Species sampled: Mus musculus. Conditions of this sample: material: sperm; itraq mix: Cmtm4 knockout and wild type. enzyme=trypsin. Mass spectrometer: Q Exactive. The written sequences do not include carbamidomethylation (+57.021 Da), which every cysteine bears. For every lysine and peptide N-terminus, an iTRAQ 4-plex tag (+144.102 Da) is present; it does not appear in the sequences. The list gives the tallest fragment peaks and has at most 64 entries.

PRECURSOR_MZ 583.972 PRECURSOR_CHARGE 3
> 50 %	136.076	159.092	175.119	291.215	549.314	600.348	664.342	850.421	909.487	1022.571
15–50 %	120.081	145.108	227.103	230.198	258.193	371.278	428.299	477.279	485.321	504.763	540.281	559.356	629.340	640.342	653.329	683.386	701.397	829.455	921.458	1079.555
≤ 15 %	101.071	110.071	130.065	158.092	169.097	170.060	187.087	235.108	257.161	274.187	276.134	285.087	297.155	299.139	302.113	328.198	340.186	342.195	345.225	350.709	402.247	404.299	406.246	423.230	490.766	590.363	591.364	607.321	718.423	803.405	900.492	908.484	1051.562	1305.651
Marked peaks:
175.119 y1
274.187 y2
402.247 y3
549.314 y4
664.342 y5
850.421 y6
921.458 y7
258.193 b1
371.278 b2
428.299 b3
485.321 b4
600.348 b5
701.397 b6
829.455 b7
900.492 b8
158.092 y1-NH3
257.161 y2-NH3
683.386 b6-H2O
230.198 a1
276.134 int(FQ)
302.113 int(WD)
101.071 imm. Q
120.081 imm. F
159.092 imm. W
145.108 intact tag
Suggested sequence: IIGGDTQAWDFQVR (99%)
Modified residues: only the fixed ones; Chemical formula: C76[13C]3H120N21[15N]O23; Calculated monoisotopic mass: 1748.8968 Da; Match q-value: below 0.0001